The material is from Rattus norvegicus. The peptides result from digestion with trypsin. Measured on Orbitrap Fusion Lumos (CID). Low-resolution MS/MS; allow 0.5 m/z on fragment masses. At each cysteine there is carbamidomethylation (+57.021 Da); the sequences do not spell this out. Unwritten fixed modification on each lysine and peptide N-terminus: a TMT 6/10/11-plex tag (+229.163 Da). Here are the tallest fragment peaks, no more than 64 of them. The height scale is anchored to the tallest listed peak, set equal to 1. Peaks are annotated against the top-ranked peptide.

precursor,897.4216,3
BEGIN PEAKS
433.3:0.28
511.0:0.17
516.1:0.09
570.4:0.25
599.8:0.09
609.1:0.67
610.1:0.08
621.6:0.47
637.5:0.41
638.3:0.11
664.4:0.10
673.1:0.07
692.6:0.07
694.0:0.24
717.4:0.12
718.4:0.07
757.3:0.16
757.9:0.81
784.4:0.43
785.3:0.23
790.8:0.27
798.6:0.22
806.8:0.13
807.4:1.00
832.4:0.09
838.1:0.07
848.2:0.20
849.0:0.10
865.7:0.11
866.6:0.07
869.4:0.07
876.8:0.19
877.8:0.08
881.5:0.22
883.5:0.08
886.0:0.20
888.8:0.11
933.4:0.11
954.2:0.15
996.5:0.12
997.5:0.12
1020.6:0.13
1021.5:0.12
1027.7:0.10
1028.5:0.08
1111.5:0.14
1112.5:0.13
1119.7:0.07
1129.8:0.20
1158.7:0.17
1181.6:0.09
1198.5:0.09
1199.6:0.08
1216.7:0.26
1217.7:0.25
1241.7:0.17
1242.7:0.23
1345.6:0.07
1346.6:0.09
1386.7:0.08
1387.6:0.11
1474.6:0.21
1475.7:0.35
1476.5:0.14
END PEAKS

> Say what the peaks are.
{"433.3": "y(2)", "511.0": "y(7)++", "570.4": "y(3)", "599.8": "y(9)-H2O++ or b(8)++", "609.1": "y(9)++", "637.5": "b(3)", "638.3": "b(3) M+1", "664.4": "b(9)-H2O++ or y(10)-H2O++", "717.4": "y(4)", "718.4": "y(4) M+1", "784.4": "b(4)", "785.3": "b(4) M+1", "790.8": "y(12)++", "832.4": "y(5)", "848.2": "y(13)++", "881.5": "b(5)", "933.4": "y(6)", "954.2": "y(15)++", "996.5": "b(6)", "1020.6": "y(7)", "1027.7": "y(16)++", "1111.5": "b(7)", "1119.7": "y(8)", "1129.8": "b(17)++", "1198.5": "b(8)", "1199.6": "b(8) M+1", "1216.7": "y(9)", "1217.7": "y(9) M+1", "1474.6": "b(10)"}

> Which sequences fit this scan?
DYEFPDDSFEPVSTDFHGK
Match confidence: firm, 99%

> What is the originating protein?
ATP-binding cassette, subfamily A (ABC1), member 8a (Abca8a, D3ZCF8), residues 465 to 483.

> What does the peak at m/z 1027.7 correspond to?
The ion y(16)++ accounts for m/z 1027.7: the last 16 residues (FPDDSFEPVSTDFHGK), charge 2+.

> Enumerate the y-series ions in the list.
y2, y3, y4, y5, y6, y7, y8, y9, y12, y13, y15 and y16.